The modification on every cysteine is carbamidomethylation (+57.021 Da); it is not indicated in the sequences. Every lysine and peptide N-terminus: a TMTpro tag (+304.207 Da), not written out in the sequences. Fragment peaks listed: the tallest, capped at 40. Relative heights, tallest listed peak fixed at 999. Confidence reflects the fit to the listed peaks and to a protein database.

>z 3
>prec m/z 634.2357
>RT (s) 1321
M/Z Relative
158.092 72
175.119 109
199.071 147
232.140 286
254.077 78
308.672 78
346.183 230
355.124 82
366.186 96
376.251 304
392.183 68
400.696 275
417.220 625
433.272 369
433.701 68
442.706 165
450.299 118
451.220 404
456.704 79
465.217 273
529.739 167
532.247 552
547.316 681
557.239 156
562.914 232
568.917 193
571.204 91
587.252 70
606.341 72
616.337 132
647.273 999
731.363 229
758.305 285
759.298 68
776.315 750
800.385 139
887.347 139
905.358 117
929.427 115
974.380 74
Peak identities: 158.092 y1-NH3; 175.119 y1; 232.140 y2; 346.183 y3; 376.251 b1; 417.220 y4; 433.272 b2; 532.247 y5; 547.316 b3; 616.337 b4-H3PO4; 647.273 y6; 731.363 b5-H3PO4; 758.305 y7-H2O; 776.315 y7; 887.347 y8-H2O; 905.358 y8; 974.380 y9-H3PO4
Best candidate: AGNS[+79.9663]DS[+79.9663]EEDDANGR
P(correct): 99%
Molecular formula: C60[13C]7H108N20[15N]2O38P2
Calculated mass: 1899.6846 Da
Precursor error: +0.4 ppm
Cleavages seen: 11 of 13
Observed mass: 1899.685 Da

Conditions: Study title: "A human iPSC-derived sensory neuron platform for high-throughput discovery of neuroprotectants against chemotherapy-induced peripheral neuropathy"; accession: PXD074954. The sample material stems from Homo sapiens. The sample: run type: fraction series; extract: Fe-NTA phosphopeptide enrichment; fraction: 5. Protease: trypsin. The fragmentation method was HCD, and the measurements were made on Orbitrap Ascend.